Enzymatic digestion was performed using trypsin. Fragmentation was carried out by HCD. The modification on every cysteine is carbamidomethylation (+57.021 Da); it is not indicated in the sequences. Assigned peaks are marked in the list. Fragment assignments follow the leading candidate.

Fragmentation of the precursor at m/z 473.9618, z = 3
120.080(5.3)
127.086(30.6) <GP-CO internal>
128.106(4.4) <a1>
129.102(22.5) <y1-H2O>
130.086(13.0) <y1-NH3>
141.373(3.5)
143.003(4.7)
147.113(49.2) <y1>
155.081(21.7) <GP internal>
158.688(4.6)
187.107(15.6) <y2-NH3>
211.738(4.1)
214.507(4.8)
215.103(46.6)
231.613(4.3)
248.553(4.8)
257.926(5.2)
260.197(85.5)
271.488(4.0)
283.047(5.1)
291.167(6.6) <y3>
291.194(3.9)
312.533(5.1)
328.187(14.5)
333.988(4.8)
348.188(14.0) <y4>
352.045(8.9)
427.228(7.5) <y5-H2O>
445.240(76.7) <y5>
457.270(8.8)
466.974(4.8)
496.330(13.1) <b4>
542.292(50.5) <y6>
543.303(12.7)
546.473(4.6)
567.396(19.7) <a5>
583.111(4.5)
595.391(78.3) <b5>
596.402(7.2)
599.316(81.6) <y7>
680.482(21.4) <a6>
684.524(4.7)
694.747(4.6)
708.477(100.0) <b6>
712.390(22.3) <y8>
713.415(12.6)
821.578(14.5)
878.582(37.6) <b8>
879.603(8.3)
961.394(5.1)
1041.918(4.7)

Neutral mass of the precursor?
From (m/z − 1.00728) × 3 we get 1418.864 Da.

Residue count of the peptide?
14 residues in total.

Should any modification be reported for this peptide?
Yes, as follows: acetylation on the N-terminus.

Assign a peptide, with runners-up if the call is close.
1. (ac)-LLRAVILGPPGSGK | 99%

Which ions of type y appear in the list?
y1, y3, y4, y5, y6, y7 and y8.

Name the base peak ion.
You are looking at b6 at m/z 708.477, which corresponds to the first 6 residues (LLRAVI), charge 1+.

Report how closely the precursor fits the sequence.
Taking 473.9609 as the calculated m/z, the error equals +1.9 ppm.